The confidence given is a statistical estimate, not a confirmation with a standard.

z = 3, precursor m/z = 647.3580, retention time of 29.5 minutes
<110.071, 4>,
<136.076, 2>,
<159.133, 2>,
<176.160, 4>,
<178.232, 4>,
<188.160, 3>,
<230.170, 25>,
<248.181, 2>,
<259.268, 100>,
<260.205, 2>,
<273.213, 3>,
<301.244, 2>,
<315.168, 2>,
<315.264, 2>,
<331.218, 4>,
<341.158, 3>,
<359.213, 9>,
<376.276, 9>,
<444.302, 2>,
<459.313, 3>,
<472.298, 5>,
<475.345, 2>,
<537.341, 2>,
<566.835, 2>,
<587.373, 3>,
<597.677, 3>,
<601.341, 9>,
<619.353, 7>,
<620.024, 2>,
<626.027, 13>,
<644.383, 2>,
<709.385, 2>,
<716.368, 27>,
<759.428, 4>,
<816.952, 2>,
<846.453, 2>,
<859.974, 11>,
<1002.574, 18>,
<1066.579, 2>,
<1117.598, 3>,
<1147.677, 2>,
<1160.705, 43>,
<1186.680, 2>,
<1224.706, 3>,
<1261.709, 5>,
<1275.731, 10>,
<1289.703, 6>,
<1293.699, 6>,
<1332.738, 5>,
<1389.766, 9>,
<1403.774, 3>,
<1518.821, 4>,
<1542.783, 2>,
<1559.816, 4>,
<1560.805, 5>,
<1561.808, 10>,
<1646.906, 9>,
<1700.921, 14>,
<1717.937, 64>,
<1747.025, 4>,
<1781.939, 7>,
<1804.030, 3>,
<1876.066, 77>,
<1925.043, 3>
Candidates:
* [TMT6plex]-ELEN[Deamidated]SK[TMT6plex]EQM[Oxidation]K[TMT6plex] (80%)
Observed mass: 1939.052 Da
Assigned peaks:
ion	m/z
intact tag	230.170
a1	331.218
b1	359.213
y1	376.276
a2	444.302
y2-CH4SO	459.313
b2	472.298
y3-CH4SO	587.373
b3	601.341
prec-CH4SO^3	626.027
b8^2	709.385
b4	716.368
y6-CH4SO	1160.705
y6	1224.706
a7	1261.709
y7-CH4SO	1275.731
b7	1289.703

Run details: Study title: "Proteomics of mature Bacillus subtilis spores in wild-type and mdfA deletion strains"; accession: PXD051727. In terms of species, the sample is from Bacillus subtilis PY79. The sample: strain: PY79; material: mature spores; extract: high pH reversed-phase peptide fraction; fraction: 2. The digest was prepared with trypsin. For these measurements the instrument was Orbitrap Fusion.